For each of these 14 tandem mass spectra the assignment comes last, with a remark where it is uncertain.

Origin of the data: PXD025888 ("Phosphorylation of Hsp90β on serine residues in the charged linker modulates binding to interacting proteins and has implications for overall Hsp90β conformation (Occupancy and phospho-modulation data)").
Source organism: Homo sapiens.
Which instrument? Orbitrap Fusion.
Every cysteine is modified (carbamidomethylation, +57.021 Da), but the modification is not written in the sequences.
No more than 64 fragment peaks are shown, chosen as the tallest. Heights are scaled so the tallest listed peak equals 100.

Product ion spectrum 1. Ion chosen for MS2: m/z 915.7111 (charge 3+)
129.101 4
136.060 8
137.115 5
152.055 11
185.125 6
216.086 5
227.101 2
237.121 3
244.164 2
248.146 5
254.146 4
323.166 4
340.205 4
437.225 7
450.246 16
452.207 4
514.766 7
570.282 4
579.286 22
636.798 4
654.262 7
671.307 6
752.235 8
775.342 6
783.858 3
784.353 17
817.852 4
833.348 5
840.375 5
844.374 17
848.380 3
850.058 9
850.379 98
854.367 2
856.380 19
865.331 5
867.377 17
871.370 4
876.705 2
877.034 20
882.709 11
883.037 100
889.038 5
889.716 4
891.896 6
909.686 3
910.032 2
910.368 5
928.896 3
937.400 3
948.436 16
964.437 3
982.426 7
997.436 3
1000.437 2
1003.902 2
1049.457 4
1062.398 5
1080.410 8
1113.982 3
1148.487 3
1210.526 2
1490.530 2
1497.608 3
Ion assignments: 185.13 -> y(1), 227.10 -> int PE, 237.12 -> b(2)-NH3, 248.15 -> y(4)++, 254.15 -> b(2), 323.17 -> b(3)-H3PO4, 340.21 -> y(6)++, 450.25 -> y(8)++, 452.21 -> b(4)-H3PO4, 514.77 -> y(9)++, 570.28 -> y(10)-H2O++, 579.29 -> y(10)++, 636.80 -> y(11)++, 654.26 -> b(6)-H3PO4, 671.31 -> y(12)-H3PO4++, 752.24 -> b(6), 784.35 -> y(14)-H3PO4++, 833.35 -> y(14)++, 848.38 -> y(15)-H3PO4++, 865.33 -> b(7), 883.04 -> precursor-H3PO4+++, 891.90 -> y(16)-H3PO4++, 910.03 -> precursor-NH3+++, 910.37 -> precursor-NH3+++ isotope, 948.44 -> y(17)-H3PO4++, 982.43 -> b(9)-H3PO4, 997.44 -> y(17)++, 1062.40 -> b(9)-H2O, 1080.41 -> b(9), 1113.98 -> y(20)-H3PO4++
Top candidate: SR[+10.0083]S[+79.9663]ESDLSQPES[+79.9663]DEEGYALSGR[+10.0083]R[+10.0083]
Probability correct: 90%
Source protein: Probable E3 ubiquitin-protein ligase HERC1 (HERC1, Q15751)

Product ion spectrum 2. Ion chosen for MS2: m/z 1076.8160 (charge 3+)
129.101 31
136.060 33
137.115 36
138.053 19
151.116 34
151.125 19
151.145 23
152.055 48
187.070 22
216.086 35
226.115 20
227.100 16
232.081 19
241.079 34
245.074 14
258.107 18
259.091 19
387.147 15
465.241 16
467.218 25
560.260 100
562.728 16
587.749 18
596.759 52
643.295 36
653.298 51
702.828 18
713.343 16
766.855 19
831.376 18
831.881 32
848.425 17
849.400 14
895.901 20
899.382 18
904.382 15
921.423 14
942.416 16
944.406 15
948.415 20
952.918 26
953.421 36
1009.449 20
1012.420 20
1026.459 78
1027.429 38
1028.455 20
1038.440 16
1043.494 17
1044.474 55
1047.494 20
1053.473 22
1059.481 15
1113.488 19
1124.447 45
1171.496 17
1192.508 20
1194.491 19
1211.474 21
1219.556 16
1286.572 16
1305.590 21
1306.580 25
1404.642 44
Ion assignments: nothing assigned
Top candidate: not identified

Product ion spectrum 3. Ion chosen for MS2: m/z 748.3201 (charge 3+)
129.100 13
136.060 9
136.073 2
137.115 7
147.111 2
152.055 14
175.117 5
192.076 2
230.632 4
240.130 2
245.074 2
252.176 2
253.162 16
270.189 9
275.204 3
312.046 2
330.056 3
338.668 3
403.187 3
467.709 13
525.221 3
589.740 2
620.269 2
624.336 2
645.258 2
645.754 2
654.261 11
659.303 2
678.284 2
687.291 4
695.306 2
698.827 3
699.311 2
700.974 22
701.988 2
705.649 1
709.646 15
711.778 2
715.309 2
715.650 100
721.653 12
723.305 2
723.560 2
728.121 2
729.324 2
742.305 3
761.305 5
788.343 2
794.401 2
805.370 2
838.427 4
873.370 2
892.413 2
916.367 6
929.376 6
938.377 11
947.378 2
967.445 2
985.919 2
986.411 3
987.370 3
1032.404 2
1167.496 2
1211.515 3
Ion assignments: 175.12 -> y(1), 230.63 -> y(3)++, 245.07 -> int DE, 252.18 -> b(2)-H2O, 253.16 -> b(2)-NH3, 270.19 -> b(2), 338.67 -> y(5)++, 403.19 -> y(6)++, 467.71 -> y(7)++, 525.22 -> y(8)++, 589.74 -> y(9)++, 624.34 -> b(6)-H3PO4, 645.26 -> y(10)-H2O++, 645.75 -> y(10)-NH3++, 654.26 -> y(10)++, 659.30 -> y(5)-NH3, 711.78 -> y(11)++, 715.65 -> precursor-H3PO4+++, 742.31 -> precursor-H2O+++, 761.31 -> y(12)++, 788.34 -> y(6)-NH3, 805.37 -> y(6), 838.43 -> b(8)-H3PO4, 938.38 -> y(16)-H3PO4++, 985.92 -> b(17)-H3PO4++, 986.41 -> b(17)-H3PO4++ isotope, 987.37 -> y(16)++, 1032.40 -> y(8)-NH3
Top candidate: LRPSTS[+79.9663]VDEEDEESERER
Probability correct: 45%
Also possible: LRPS[+79.9663]TSVDEEDEESERER [45%]; LRPST[+79.9663]SVDEEDEESERER [10%]
Localization is not certain.
Source protein: Histone-lysine N-methyltransferase SETD1B (SETD1B, Q9UPS6)

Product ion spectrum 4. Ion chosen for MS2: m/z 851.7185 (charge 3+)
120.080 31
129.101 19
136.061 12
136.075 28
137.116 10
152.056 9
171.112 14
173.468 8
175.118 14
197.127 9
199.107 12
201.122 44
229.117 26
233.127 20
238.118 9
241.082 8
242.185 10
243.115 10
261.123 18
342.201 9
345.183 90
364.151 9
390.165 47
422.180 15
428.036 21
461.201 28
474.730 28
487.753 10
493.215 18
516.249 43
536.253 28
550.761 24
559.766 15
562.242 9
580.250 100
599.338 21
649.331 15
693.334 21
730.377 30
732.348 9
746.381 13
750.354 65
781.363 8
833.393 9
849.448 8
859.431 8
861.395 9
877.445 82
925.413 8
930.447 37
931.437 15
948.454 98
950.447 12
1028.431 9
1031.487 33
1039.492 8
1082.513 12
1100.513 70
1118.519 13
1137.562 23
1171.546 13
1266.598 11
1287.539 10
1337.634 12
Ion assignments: 120.08 -> immonium F, 136.08 -> immonium Y, 171.11 -> int GI, 175.12 -> y(1), 199.11 -> int PT, 201.12 -> a(2), 229.12 -> b(2), 233.13 -> int PY-CO, 242.19 -> int LK, 261.12 -> int PY, 342.20 -> b(3), 364.15 -> int YEA, 390.17 -> int PYE, 422.18 -> y(3), 461.20 -> int PYEA, 474.73 -> y(9)++, 487.75 -> b(8)++, 493.22 -> y(4), 516.25 -> y(10)-H3PO4++, 536.25 -> int KEMF, 559.77 -> y(11)-H3PO4++, 562.24 -> y(5)-H2O, 580.25 -> y(5), 599.34 -> b(5), 693.33 -> y(6), 730.38 -> b(6), 732.35 -> y(7)-H2O, 750.35 -> y(7), 833.39 -> y(8)-H2O, 849.45 -> a(7), 859.43 -> b(7)-H2O, 877.45 -> b(7), 930.45 -> y(9)-H2O, 931.44 -> y(9)-H2O isotope, 948.45 -> y(9), 1031.49 -> y(10)-H3PO4, 1118.52 -> y(11)-H3PO4, 1137.56 -> b(9), 1266.60 -> b(10), 1287.54 -> y(12), 1337.63 -> b(11)
Top candidate: DILKEMFPYEAST[+79.9663]PTGISASCR
Probability correct: 95%
Source protein: Lamina-associated polypeptide 2, isoforms beta/gamma (TMPO, P42167)

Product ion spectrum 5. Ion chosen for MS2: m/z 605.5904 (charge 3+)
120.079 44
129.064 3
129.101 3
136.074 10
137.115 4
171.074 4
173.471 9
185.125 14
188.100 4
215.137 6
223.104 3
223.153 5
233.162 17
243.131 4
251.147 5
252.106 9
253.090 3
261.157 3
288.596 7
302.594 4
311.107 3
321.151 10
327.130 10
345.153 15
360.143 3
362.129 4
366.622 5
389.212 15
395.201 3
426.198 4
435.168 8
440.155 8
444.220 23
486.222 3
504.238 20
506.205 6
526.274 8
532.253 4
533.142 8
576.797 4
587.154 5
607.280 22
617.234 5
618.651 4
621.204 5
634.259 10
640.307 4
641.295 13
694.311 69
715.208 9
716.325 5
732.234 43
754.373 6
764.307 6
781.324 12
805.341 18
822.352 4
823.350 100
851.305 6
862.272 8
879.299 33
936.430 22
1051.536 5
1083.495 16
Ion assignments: 120.08 -> immonium F, 136.07 -> immonium Y, 185.13 -> y(1), 215.14 -> int IE-CO, 233.16 -> int FI-CO, 243.13 -> int IE, 252.11 -> b(2), 261.16 -> int FI, 302.59 -> b(5)++, 345.15 -> y(2), 366.62 -> b(6)++, 389.21 -> int QFI, 435.17 -> b(4)-H3PO4, 440.16 -> b(7)++, 444.22 -> y(3), 506.21 -> b(5)-H3PO4, 533.14 -> b(4), 587.15 -> b(5)-NH3, 607.28 -> y(4), 634.26 -> b(6)-H3PO4, 694.31 -> y(5), 715.21 -> b(6)-NH3, 732.23 -> b(6), 781.32 -> b(7)-H3PO4, 805.34 -> y(6)-H2O, 823.35 -> y(6), 851.31 -> a(7), 862.27 -> b(7)-NH3, 879.30 -> b(7), 936.43 -> y(7), 1083.50 -> y(8)
Top candidate: NHS[+79.9663]NAQFIESYVCR[+10.0083]
Probability correct: 99%
Source protein: Lysine-specific demethylase 5C (KDM5C, P41229)

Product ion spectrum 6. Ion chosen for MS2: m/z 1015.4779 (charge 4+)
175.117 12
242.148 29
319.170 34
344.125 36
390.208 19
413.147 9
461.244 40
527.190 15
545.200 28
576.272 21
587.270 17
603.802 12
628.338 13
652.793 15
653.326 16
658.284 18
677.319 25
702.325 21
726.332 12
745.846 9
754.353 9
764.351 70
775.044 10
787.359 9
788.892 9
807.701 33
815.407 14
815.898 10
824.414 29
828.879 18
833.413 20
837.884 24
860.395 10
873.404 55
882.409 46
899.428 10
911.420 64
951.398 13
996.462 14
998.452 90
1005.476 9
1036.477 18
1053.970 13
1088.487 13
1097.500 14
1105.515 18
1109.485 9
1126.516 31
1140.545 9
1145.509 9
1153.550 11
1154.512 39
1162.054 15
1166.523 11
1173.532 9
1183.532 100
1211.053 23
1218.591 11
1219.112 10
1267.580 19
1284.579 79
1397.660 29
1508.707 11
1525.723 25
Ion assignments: 175.12 -> y(1), 242.15 -> int IQ, 319.17 -> y(3), 344.13 -> int PMD, 390.21 -> y(4), 461.24 -> y(5), 545.20 -> int PMDSN, 576.27 -> y(6), 587.27 -> b(10)++, 603.80 -> b(11)-H3PO4++, 628.34 -> b(6)-H3PO4, 652.79 -> b(11)++, 658.28 -> int PMDSNL, 677.32 -> y(7), 702.33 -> b(12)++, 745.85 -> b(13)++, 754.35 -> y(15)-H2O++, 764.35 -> y(8), 787.36 -> b(14)-H2O++, 807.70 -> b(22)+++, 833.41 -> b(16)-H3PO4++, 837.88 -> b(15)-H2O++, 873.40 -> b(16)-H2O++, 882.41 -> b(16)++, 911.42 -> y(9), 996.46 -> b(18)++, 998.45 -> y(10), 1036.48 -> b(9), 1053.97 -> b(19)++, 1088.49 -> b(20)-H2O++, 1097.50 -> b(20)++, 1105.52 -> b(21)-H3PO4++, 1109.49 -> y(11)-NH3, 1126.52 -> y(11), 1154.51 -> b(21)++, 1162.05 -> b(22)-H3PO4++, 1166.52 -> y(12)-NH3, 1173.53 -> b(10), 1183.53 -> y(12), 1211.05 -> b(22)++, 1218.59 -> b(23)-H3PO4++, 1219.11 -> b(23)-H3PO4++ isotope, 1267.58 -> b(23)++, 1284.58 -> y(13), 1397.66 -> y(14), 1508.71 -> y(15)-NH3, 1525.72 -> y(15)
Top candidate: IRS[+79.9663]TSTPNVHMVSTTAPMDSNLIQLTGQSFSTDAAGSR
Probability correct: 30%
Also possible: IRSTST[+79.9663]PNVHMVSTTAPMDSNLIQLTGQSFSTDAAGSR [30%]; IRSTS[+79.9663]TPNVHMVSTTAPMDSNLIQLTGQSFSTDAAGSR [25%]; IRST[+79.9663]STPNVHMVSTTAPMDSNLIQLTGQSFSTDAAGSR [10%]
Localization is not certain.
Source protein: Serine/threonine-protein kinase A-Raf (ARAF, P10398)

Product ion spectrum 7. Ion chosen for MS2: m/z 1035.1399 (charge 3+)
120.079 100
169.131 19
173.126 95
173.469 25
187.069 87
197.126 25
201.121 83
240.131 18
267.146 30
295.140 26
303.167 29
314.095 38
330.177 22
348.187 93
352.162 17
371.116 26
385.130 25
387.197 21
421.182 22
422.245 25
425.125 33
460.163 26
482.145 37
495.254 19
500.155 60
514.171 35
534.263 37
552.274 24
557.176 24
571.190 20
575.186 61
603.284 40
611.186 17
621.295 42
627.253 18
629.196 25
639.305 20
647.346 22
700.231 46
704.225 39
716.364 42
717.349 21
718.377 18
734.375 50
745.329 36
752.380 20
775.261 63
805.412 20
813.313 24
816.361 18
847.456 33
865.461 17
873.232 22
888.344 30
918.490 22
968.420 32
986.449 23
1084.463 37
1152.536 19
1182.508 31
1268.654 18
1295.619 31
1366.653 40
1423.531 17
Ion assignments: 120.08 -> immonium F, 169.13 -> int PV-CO, 173.13 -> a(2), 187.07 -> y(2)-H2O, 197.13 -> int PV, 201.12 -> b(2), 267.15 -> int FF-CO, 295.14 -> int FF, 330.18 -> b(3)-H2O, 348.19 -> b(3), 352.16 -> int FFG, 460.16 -> y(5)-H3PO4, 495.25 -> b(4), 534.26 -> b(5)-H2O, 552.27 -> b(5), 575.19 -> y(6)-H3PO4, 621.30 -> b(6)-H2O, 639.31 -> b(6), 704.23 -> y(7)-H3PO4, 734.38 -> b(7)-H2O, 745.33 -> int PVRS[+79.9663]PQ, 752.38 -> b(7), 775.26 -> y(8)-H3PO4, 847.46 -> b(8)-H2O, 865.46 -> b(8), 873.23 -> y(8), 888.34 -> y(9)-H3PO4, 918.49 -> b(9)-H2O, 968.42 -> y(27)+++, 1084.46 -> y(20)++, 1423.53 -> y(14)
Top candidate: SLFFGSILAPVRS[+79.9663]PQGPSPVLAEDS[+79.9663]EGEG
Probability correct: 50%
Also possible: SLFFGSILAPVRSPQGPS[+79.9663]PVLAEDS[+79.9663]EGEG [45%]
Localization is not certain.
Source protein: Cell cycle checkpoint control protein RAD9A (RAD9A, Q99638)

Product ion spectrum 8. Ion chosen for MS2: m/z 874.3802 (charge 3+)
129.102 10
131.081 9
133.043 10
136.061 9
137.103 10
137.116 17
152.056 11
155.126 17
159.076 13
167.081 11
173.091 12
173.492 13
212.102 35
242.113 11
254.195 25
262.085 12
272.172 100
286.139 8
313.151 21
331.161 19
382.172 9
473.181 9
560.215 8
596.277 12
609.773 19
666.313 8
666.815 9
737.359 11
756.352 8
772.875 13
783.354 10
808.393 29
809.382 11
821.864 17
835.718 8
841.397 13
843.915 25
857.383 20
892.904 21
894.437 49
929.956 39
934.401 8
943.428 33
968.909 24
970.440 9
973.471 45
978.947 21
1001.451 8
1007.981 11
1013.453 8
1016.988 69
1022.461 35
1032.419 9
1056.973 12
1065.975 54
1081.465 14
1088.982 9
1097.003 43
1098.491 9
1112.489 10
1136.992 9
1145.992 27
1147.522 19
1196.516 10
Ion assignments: 131.08 -> a(2), 133.04 -> immonium C(cam), 159.08 -> b(2), 173.09 -> int AT, 212.10 -> b(3)-H2O, 262.09 -> int TC, 272.17 -> y(2), 313.15 -> b(4)-H2O, 331.16 -> b(4), 473.18 -> b(5)-H2O, 560.22 -> b(6)-H2O, 737.36 -> y(13)-H3PO4++, 772.88 -> y(14)-H3PO4++, 783.35 -> y(6), 808.39 -> y(15)-H3PO4++, 821.86 -> y(14)++, 843.92 -> y(16)-H3PO4++, 857.38 -> y(15)++, 892.90 -> y(16)++, 894.44 -> y(17)-H3PO4++, 929.96 -> y(18)-H3PO4++, 943.43 -> y(17)++, 970.44 -> y(18)-NH3++, 973.47 -> y(19)-H3PO4++, 978.95 -> y(18)++, 1013.45 -> y(19)-H2O++, 1016.99 -> y(20)-H3PO4++, 1022.46 -> y(19)++, 1056.97 -> y(20)-H2O++, 1065.98 -> y(20)++, 1097.00 -> y(21)-H3PO4++, 1136.99 -> y(21)-H2O++, 1145.99 -> y(21)++, 1147.52 -> y(22)-H3PO4++, 1196.52 -> y(22)++
Top candidate: ASATCSSATAAASSGLEEWTSRS[+79.9663]PR
Probability correct: 90%
Also possible: ASATCSSATAAASSGLEEWTS[+79.9663]RSPR [5%]
Localization is not certain.
Source protein: OTU domain-containing protein 5 (OTUD5, Q96G74)

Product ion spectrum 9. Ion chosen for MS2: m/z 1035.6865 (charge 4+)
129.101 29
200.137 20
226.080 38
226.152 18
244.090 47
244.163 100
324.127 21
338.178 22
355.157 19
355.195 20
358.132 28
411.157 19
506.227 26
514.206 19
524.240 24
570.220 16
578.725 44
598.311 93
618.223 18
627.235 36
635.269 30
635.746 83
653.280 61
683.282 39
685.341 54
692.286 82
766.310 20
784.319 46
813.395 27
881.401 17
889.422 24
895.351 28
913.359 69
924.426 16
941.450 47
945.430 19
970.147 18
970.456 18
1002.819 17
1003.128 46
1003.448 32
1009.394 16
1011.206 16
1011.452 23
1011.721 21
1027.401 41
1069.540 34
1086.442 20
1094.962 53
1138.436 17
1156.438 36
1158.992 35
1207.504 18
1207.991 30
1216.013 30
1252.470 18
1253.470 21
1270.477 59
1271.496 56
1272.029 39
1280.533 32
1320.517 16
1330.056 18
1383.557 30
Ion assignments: 129.10 -> y(1)-H2O, 226.08 -> int EN-H2O, 226.15 -> y(2)-H2O, 244.09 -> int EN, 244.16 -> y(2), 324.13 -> b(3), 338.18 -> int HSL, 355.16 -> int PQE, 355.20 -> y(3)-H2O, 358.13 -> int NEN, 411.16 -> b(4), 506.23 -> b(5)-H2O, 514.21 -> b(9)++, 524.24 -> b(5), 570.22 -> b(10)-NH3++, 578.73 -> b(10)++, 598.31 -> y(5), 627.24 -> b(11)-NH3++, 635.27 -> b(6)-H2O, 635.75 -> b(11)++, 653.28 -> b(6), 683.28 -> b(12)-H2O++, 685.34 -> y(6), 692.29 -> b(12)++, 766.31 -> b(7)-H2O, 784.32 -> b(7), 813.40 -> y(7), 895.35 -> b(8)-H2O, 913.36 -> b(8), 924.43 -> y(8)-NH3, 941.45 -> y(8), 945.43 -> y(16)++, 1009.39 -> b(9)-H2O, 1027.40 -> b(9), 1069.54 -> y(9), 1086.44 -> y(18)++, 1094.96 -> y(19)-H3PO4++, 1138.44 -> b(10)-H2O, 1156.44 -> b(10), 1158.99 -> y(21)-H3PO4++, 1207.99 -> y(21)++, 1216.01 -> y(22)-H3PO4++, 1252.47 -> b(11)-H2O, 1253.47 -> b(11)-NH3, 1270.48 -> b(11), 1271.50 -> b(11) isotope, 1280.53 -> y(23)-H3PO4++, 1320.52 -> y(23)-H2O++, 1330.06 -> y(24)-H3PO4++, 1383.56 -> b(12)
Top candidate: EGHSLEMENENLVENGADS[+79.9663]DEDDNSFLKQQSPQEPK
Probability correct: 85%
Also possible: EGHSLEMENENLVENGADSDEDDNS[+79.9663]FLKQQSPQEPK [10%]
Localization is not certain.
Source protein: LIM domain and actin-binding protein 1 (LIMA1, Q9UHB6)

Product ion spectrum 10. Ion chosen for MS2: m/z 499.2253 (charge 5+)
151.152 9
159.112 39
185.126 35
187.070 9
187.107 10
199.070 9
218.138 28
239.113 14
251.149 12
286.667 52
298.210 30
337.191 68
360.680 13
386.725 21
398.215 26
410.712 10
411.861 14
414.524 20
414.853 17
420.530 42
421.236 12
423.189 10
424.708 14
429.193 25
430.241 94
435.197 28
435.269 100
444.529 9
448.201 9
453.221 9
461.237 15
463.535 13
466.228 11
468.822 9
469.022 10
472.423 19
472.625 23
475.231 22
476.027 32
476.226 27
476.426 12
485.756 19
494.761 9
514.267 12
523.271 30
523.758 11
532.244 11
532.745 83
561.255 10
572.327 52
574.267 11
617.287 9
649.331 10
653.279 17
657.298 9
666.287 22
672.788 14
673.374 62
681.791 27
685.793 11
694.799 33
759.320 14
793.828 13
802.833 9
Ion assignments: 159.11 -> int SV-CO, 185.13 -> y(1), 187.07 -> int GE, 187.11 -> int SV, 218.14 -> y(3)++, 239.11 -> int TH, 251.15 -> int HI, 286.67 -> y(4)++, 298.21 -> y(2), 337.19 -> y(5)++, 360.68 -> b(5)++, 386.73 -> y(6)++, 421.24 -> y(7)-H2O++, 424.71 -> b(6)++, 430.24 -> y(7)++, 435.27 -> y(3), 466.23 -> b(7)-H2O++, 475.23 -> b(7)++, 485.76 -> y(8)-H2O++, 494.76 -> y(8)++, 514.27 -> y(9)-H2O++, 523.27 -> y(9)++, 532.75 -> b(8)++, 572.33 -> y(4), 673.37 -> y(5)
Top candidate: ER[+10.0083]R[+10.0083]EEQTDTS[+79.9663]DGESVTHHIR[+10.0083]
Probability correct: 40%
Also possible: ER[+10.0083]R[+10.0083]EEQTDT[+79.9663]SDGESVTHHIR[+10.0083] [30%]; ER[+10.0083]R[+10.0083]EEQTDTSDGES[+79.9663]VTHHIR[+10.0083] [20%]; ER[+10.0083]R[+10.0083]EEQT[+79.9663]DTSDGESVTHHIR[+10.0083] [10%]
Localization is not certain.
Source protein: Guanine nucleotide-binding protein-like 1 (GNL1, P36915)

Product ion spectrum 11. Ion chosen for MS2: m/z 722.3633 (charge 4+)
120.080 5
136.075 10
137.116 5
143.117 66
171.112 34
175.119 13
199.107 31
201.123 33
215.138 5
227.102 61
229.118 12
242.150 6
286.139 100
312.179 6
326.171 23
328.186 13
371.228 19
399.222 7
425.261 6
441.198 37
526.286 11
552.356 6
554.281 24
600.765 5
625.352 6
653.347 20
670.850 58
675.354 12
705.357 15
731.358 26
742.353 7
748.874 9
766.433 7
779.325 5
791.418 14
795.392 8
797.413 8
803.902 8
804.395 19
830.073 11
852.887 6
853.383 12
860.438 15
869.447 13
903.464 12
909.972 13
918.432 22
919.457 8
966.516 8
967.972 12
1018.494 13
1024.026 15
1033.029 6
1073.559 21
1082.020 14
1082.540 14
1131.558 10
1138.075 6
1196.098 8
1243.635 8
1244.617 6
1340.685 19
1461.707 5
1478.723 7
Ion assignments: 136.08 -> immonium Y, 143.12 -> a(2), 171.11 -> b(2), 175.12 -> y(1), 199.11 -> int PE-CO, 201.12 -> int LD-CO, 227.10 -> int PE, 229.12 -> int LD, 242.15 -> int IQ, 286.14 -> b(3), 312.18 -> y(2), 326.17 -> int DIP, 328.19 -> int VDL, 371.23 -> a(4), 399.22 -> b(4), 425.26 -> y(3), 441.20 -> int PEVD, 554.28 -> int PEVDL, 653.35 -> int PEVDLV, 670.85 -> y(11)++, 675.35 -> y(5), 705.36 -> y(12)-H3PO4++, 748.87 -> y(13)-H3PO4++, 804.40 -> y(6), 830.07 -> y(21)+++, 852.89 -> y(14)-H2O++, 853.38 -> y(14)-NH3++, 869.45 -> y(15)-H3PO4++, 903.46 -> y(7), 918.43 -> y(15)++, 967.97 -> y(16)++, 1018.49 -> y(8), 1082.02 -> y(18)++, 1082.54 -> y(18)++ isotope, 1131.56 -> y(19)++, 1243.64 -> y(10), 1244.62 -> y(21)++, 1340.69 -> y(11)
Top candidate: GLDIPEVDLVIQSS[+79.9663]PPKDVESYIHR
Probability correct: 95%
Source protein: Nucleolar RNA helicase 2 (DDX21, Q9NR30)

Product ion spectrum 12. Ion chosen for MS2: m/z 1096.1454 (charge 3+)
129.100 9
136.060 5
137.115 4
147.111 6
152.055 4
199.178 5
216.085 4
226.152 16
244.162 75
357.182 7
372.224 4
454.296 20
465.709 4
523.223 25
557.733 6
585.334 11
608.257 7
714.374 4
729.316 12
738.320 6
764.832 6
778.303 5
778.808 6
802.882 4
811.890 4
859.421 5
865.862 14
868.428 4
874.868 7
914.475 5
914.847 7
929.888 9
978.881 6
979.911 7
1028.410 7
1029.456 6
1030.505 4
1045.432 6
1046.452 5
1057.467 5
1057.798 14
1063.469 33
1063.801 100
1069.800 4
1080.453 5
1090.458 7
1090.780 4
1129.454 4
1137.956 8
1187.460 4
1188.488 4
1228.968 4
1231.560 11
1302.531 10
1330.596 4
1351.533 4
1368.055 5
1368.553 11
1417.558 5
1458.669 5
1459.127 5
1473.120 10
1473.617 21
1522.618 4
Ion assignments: 129.10 -> y(1)-H2O, 147.11 -> y(1), 226.15 -> y(2)-H2O, 244.16 -> y(2), 454.30 -> y(4), 465.71 -> b(7)++, 523.22 -> b(8)++, 557.73 -> b(9)-H3PO4++, 585.33 -> y(5), 608.26 -> b(10)-H3PO4++, 714.37 -> y(6), 729.32 -> b(12)-H3PO4++, 764.83 -> b(13)-H3PO4++, 778.30 -> b(12)++, 778.81 -> b(12)++ isotope, 865.86 -> b(15)-H3PO4++, 914.48 -> y(8), 914.85 -> b(15)++, 929.89 -> b(16)-H3PO4++, 978.88 -> b(16)++, 1028.41 -> b(17)++, 1029.46 -> y(19)-NH3++, 1045.43 -> b(8), 1046.45 -> b(8) isotope, 1063.47 -> precursor-H3PO4+++, 1063.80 -> precursor-H3PO4+++ isotope, 1080.45 -> b(19)-H3PO4++, 1090.46 -> precursor-NH3+++, 1090.78 -> precursor-NH3+++ isotope, 1129.45 -> b(19)++, 1137.96 -> b(20)-H3PO4++, 1188.49 -> b(21)-H3PO4++, 1228.97 -> b(21)-NH3++, 1231.56 -> y(11), 1302.53 -> b(23)-H3PO4++, 1351.53 -> b(23)++, 1368.06 -> b(24)-H3PO4++, 1368.55 -> b(24)-H3PO4++ isotope, 1458.67 -> y(13), 1473.12 -> b(26)-H3PO4++, 1473.62 -> b(26)-H3PO4++ isotope
Top candidate: RTREEEEDS[+79.9663]TIEASDQVSDDTVEMPLPK
Probability correct: 90%
Also possible: RTREEEEDST[+79.9663]IEASDQVSDDTVEMPLPK [10%]
Localization is not certain.
Source protein: Nucleoprotein TPR (TPR, P12270)

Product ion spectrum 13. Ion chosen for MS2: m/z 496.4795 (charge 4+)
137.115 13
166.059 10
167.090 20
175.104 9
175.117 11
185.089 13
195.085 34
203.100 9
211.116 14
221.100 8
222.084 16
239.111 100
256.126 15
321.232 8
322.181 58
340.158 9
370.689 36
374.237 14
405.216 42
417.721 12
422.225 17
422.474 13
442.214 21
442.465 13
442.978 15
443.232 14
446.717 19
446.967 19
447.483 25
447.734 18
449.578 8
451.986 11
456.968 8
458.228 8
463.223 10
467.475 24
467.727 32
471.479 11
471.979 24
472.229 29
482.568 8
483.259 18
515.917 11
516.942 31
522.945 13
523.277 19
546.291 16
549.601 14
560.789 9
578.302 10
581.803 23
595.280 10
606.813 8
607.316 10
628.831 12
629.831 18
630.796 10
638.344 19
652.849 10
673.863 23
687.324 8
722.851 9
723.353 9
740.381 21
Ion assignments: nothing assigned
Top candidate: unknown

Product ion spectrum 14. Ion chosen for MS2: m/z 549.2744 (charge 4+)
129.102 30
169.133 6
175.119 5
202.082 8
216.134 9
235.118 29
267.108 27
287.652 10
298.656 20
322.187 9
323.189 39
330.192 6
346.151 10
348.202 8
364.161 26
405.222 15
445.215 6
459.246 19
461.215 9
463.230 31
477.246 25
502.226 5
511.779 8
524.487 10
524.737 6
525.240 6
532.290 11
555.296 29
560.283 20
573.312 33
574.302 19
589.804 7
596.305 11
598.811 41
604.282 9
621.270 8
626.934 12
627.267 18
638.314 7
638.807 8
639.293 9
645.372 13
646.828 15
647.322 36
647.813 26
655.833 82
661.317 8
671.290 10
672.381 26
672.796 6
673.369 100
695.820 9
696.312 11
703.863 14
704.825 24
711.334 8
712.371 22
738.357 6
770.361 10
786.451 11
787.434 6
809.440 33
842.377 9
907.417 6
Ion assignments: 129.10 -> y(1)-H2O, 202.08 -> int NS, 216.13 -> y(2)-H3PO4, 235.12 -> int PH, 267.11 -> int HE, 287.65 -> b(5)++, 330.19 -> b(3)-H2O, 346.15 -> int PHE-H2O, 348.20 -> b(3), 364.16 -> int PHE, 405.22 -> y(8)-H3PO4++, 445.22 -> y(8)-H2O++, 459.25 -> b(4)-H2O, 461.22 -> int PHEP, 463.23 -> int HEPV, 477.25 -> b(4), 511.78 -> y(10)-H3PO4++, 555.30 -> y(11)-H3PO4++, 560.28 -> int PHEPV, 573.31 -> y(6)-H3PO4, 574.30 -> b(5), 598.81 -> y(12)-H3PO4++, 604.28 -> y(11)++, 638.81 -> y(12)-H2O++, 639.29 -> y(12)-NH3++, 645.37 -> a(6), 647.81 -> y(12)++, 655.83 -> y(13)-H3PO4++, 671.29 -> y(6), 672.38 -> y(7)-H3PO4, 673.37 -> b(6), 695.82 -> y(13)-H2O++, 696.31 -> y(13)-NH3++, 703.86 -> b(13)-H2O++, 704.83 -> y(13)++, 712.37 -> y(14)-H3PO4++, 770.36 -> y(7), 786.45 -> b(7), 809.44 -> y(8)-H3PO4, 907.42 -> y(8)
Top candidate: IPHEPVINSSNVHVGSRGS[+79.9663]K
Probability correct: 80%
Also possible: IPHEPVINSSNVHVGS[+79.9663]RGSK [20%]
Localization is not certain.
Source protein: Zinc finger protein 638 (ZNF638, Q14966)